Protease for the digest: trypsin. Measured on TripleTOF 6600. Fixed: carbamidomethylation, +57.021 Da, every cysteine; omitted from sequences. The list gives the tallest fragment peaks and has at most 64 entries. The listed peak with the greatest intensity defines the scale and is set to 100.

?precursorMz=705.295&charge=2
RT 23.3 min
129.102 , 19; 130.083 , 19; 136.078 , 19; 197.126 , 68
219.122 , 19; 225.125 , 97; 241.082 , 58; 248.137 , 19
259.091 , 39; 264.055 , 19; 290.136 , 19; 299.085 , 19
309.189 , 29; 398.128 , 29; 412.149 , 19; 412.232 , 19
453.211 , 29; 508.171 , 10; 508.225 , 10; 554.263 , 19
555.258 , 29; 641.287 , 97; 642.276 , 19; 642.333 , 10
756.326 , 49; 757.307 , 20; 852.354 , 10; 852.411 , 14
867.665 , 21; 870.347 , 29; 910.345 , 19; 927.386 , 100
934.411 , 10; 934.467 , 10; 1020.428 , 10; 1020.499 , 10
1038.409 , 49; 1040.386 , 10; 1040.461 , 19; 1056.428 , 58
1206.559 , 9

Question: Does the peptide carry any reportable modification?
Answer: Yes, the peptide has cyclisation to pyroglutamate on the N-terminus.

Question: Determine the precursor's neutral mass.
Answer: The neutral mass is 1408.575 Da, from (m/z − 1.00728) × 2.

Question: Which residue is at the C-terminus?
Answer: Arginine, written R.

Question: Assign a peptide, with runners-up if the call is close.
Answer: [-17.0265]-QLEEGNDSTYDR
Assignment confidence: confident, 99%
Other possibilities: none found

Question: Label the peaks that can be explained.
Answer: {"immonium Y": 136.08, "a2": 197.13, "b2": 225.13, "internal EE-H2O": 241.08, "internal EE": 259.09, "y3": 453.21, "y4": 554.26, "y5": 641.29, "y6": 756.33, "y7-H2O": 852.35, "y7": 870.35, "y8-NH3": 910.35, "y8": 927.39, "y9-H2O": 1038.41, "y9": 1056.43}